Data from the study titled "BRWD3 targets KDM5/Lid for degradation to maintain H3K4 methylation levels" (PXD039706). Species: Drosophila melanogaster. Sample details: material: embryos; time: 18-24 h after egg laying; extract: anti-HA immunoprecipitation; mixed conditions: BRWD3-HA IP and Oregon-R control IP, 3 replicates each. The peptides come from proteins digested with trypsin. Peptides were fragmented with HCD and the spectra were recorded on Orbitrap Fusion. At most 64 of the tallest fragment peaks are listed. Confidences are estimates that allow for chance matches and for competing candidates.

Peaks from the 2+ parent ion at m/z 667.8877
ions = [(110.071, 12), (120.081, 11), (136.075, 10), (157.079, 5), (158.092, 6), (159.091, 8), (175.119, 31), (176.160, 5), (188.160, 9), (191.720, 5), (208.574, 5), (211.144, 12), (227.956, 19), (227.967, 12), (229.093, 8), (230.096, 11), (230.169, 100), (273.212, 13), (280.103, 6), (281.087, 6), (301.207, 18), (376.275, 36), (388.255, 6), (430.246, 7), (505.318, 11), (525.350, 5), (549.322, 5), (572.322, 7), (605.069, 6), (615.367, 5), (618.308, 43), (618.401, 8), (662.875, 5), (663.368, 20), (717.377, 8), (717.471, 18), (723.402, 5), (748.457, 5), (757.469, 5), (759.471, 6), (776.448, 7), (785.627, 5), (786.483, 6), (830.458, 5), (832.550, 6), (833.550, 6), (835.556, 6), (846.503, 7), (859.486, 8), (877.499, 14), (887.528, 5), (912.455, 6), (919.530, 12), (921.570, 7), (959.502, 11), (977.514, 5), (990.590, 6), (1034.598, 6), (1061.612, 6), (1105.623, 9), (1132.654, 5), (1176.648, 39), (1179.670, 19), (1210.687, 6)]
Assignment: [+229.1629]-WSDVLEK[+229.1629]
Match probability: 98%
Modified residues: a TMT 6/10/11-plex tag on the N-terminus and a TMT 6/10/11-plex tag on K7 | Elemental formula: C56[13C]8H101N11[15N]2O17 | Monoisotopic mass: 1333.7647 Da | Precursor mass error: -2.9 ppm | Source protein: Multiple inositol polyphosphate phosphatase 1 (Mipp1, Q9VV72) | Residues: 418-424 | Stretches of unproven order: S2-D3
Assigned peaks:
W immonium	159.091
tag ion	230.169
y1	376.275
a1	388.255
y2	505.318
b3	618.308
y3	618.401
b4	717.377
y4	717.471
b5	830.458
y6	919.530
b6	959.502